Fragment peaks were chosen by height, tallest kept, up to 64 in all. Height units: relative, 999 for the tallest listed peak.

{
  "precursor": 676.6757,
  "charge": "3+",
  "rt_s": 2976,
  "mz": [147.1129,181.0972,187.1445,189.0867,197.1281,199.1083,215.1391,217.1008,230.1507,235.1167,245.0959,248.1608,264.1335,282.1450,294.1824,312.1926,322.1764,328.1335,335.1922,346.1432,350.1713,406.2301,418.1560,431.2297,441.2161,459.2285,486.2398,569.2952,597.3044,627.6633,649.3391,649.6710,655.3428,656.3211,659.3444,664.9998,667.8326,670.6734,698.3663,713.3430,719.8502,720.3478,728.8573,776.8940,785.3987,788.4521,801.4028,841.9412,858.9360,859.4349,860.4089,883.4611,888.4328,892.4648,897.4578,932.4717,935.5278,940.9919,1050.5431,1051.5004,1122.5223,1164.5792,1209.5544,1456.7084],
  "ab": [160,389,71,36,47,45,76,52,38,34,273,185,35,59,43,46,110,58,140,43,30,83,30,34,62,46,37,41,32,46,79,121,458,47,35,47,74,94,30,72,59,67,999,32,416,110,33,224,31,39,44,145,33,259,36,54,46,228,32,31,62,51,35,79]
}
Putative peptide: M(+15.99)PTIIPVRDEFGSYASTK
Match confidence: confident
Mods: oxidation on M1 | Formula: C90H142N22O29S | Monoisotopic mass: 2027.0034 Da | Precursor mass error: +0.9 ppm | Explained intensity: 82% | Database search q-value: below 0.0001 | Neutral mass: 2027.005 Da | Order not fixed by the main ion series: P6-E10
Fragment matches:
147.1129: y1
181.0972: b2-64
187.1445: TI-28 internal
189.0867: ST internal
197.1281: PV internal
199.1083: PT internal
215.1391: TI internal
217.1008: a2
230.1507: y2-18
245.0959: b2
248.1608: y2
282.1450: b3-64
294.1824: PTI-18 internal
312.1926: PTI internal
328.1335: b3-18
335.1922: y3
346.1432: b3
406.2301: y4
431.2297: a4
441.2161: b4-18
459.2285: b4
569.2952: y5
627.6633: y17^3
649.3391: b11-18^2
655.3428: precursor-64^3
656.3211: y6
670.6734: precursor-18^3
713.3430: y7
719.8502: y13-18^2
720.3478: y13-17^2
728.8573: y13^2
785.3987: y14^2
841.9412: y15^2
860.4089: y8
883.4611: y16-18^2
892.4648: y16^2
932.4717: y17-17^2
940.9919: y17^2
1456.7084: y13

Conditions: Sample origin: Maribacter sp. MAR_2009_72. enzyme=trypsin. Measured on Q Exactive HF (HCD).